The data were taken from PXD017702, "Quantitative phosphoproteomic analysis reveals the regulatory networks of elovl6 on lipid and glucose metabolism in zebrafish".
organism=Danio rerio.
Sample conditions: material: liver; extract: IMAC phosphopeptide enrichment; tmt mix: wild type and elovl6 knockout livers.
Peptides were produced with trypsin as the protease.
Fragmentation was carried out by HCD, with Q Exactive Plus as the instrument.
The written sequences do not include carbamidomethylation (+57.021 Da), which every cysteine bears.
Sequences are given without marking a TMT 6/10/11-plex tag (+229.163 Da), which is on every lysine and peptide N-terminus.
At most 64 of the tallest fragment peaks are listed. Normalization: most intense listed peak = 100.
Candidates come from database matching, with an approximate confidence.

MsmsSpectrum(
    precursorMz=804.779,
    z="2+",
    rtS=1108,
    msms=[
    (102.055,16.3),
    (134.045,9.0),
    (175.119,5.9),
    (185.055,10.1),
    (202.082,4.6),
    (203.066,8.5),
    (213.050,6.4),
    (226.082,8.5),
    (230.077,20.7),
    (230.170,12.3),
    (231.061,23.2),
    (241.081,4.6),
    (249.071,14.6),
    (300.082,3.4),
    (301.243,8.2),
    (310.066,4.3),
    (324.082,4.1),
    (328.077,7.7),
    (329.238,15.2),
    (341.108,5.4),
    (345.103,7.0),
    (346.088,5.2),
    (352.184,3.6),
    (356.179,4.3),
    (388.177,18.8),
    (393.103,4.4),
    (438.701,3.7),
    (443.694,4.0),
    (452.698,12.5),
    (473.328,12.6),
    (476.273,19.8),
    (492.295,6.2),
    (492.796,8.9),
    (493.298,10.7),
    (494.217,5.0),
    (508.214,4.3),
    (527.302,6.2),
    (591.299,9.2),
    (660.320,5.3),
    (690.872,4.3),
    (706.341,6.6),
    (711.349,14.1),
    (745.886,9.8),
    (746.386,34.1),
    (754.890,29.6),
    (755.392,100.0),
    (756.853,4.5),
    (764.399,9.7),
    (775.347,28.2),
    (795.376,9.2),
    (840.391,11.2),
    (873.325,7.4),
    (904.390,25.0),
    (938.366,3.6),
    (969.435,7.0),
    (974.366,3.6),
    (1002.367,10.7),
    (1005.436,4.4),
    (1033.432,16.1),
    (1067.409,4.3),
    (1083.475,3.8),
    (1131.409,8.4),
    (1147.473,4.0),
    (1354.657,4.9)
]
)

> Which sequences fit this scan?
VM(+15.99)DS(+79.97)DEENDDD 99%

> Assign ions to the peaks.
134.045 → y1
249.071 → y2
329.238 → b1
476.273 → b2
591.299 → b3
873.325 → b5
1002.367 → b6
1131.409 → b7
231.061 → y2-H2O
346.088 → y3-H2O
527.302 → b3-CH4SO
660.320 → b4-H3PO4
775.347 → b5-H3PO4
904.390 → b6-H3PO4
938.366 → b6-CH4SO
1033.432 → b7-H3PO4
1067.409 → b7-CH4SO
1147.473 → b8-H3PO4
301.243 → a1
974.366 → a6
345.103 → int. NDD
102.055 → Imm-E
230.170 → cleaved tag

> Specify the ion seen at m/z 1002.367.
That peak, m/z 1002.367, is b6: the first 6 residues (VMDSDE), charge 1+.

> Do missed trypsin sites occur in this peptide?
No, none.

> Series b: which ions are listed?
b1, b2, b3, b5, b6 and b7.

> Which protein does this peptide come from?
Programmed cell death protein 5 (pdcd5, Q7ZUZ4), residues 118 to 128.